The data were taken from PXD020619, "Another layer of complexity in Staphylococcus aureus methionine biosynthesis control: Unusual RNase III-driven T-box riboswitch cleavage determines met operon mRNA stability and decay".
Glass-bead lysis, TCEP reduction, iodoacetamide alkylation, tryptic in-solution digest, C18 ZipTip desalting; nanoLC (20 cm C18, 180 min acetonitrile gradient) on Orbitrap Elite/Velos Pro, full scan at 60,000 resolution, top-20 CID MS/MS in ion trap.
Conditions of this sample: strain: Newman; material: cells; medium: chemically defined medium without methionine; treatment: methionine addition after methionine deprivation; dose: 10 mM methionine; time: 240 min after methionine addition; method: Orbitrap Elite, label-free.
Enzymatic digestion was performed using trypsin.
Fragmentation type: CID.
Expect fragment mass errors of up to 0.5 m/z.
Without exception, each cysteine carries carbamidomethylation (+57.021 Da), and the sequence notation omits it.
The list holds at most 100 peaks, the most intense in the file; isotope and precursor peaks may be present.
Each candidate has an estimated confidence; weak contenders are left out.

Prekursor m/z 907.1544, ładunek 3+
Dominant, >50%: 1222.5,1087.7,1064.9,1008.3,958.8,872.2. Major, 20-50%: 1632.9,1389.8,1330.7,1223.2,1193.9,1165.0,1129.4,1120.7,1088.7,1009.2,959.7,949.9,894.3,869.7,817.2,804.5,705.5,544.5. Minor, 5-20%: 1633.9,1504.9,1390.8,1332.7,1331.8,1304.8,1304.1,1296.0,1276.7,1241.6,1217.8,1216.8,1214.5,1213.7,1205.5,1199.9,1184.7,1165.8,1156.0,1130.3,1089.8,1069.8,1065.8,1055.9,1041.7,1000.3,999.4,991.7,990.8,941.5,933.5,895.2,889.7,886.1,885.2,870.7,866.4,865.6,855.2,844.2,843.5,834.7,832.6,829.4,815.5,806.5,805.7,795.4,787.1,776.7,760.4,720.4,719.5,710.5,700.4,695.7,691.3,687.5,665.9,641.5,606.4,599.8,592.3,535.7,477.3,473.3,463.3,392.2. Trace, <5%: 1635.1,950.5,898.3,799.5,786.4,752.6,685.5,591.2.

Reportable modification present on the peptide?
Negative.

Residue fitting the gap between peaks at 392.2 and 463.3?
Gap: 71.1 | Match: alanine (A) | Residue mass: 71.0

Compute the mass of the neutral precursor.
A neutral mass of 2718.441 Da follows from (m/z − 1.00728) × 3.

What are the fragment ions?
* 477.3 = y4+
* 606.4 = y5+
* 719.5 = y6+
* 832.6 = y7+
* 990.8 = y9+
* 1087.7 = y10+
* 544.5 = y10++
* 1216.8 = y11+
* 1330.7 = y12+
* 665.9 = y12++
* 843.5 = y15++
* 958.8 = y17++
* 1008.3 = y18++
* 1064.9 = y19++
* 1129.4 = y20++
* 1165.0 = y21++
* 1222.5 = y22++
* 1304.1 = y23++
* 869.7 = y23+++
* 392.2 = b3+
* 463.3 = b4+
* 592.3 = b5+
* 705.5 = b6+
* 804.5 = b7+
* 933.5 = b8+
* 1276.7 = b11+
* 1389.8 = b12+
* 752.6 = b13++
* 1632.9 = b14+
* 817.2 = b14++
* 865.6 = b15++
* 1223.2 = b22++
* 1069.8 = y10-H2O+
* 999.4 = y18-H2O++
* 815.5 = y22+++ or y7-NH3+
* 885.2 = b16-H2O++ or y16-H2O++
* 894.3 = y16++ or b16++
* 720.4 = y6+ M+1
* 805.7 = b7+ M+1
* 991.7 = y9+ M+1
* 1088.7 = y10+ M+1
* 1217.8 = y11+ M+1
* 1331.8 = y12+ M+1
* 1390.8 = b12+ M+1
* 1633.9 = b14+ M+1

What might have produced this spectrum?
IYDAELVETNKINEPGTIIETTKK
Estimated confidence: 99%

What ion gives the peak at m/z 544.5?
The ion y10++ gives the peak at m/z 544.5; it corresponds to the last 10 residues (PGTIIETTKK), charge 2+.

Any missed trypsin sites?
The sequence shows 2: after K11 and K23.

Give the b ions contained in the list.
b3, b4, b5, b6, b7, b8, b11, b12, b13, b14, b15 and b22.

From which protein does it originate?
Methionyl-tRNA formyltransferase (fmt, A6QGB6), residues 244 to 267.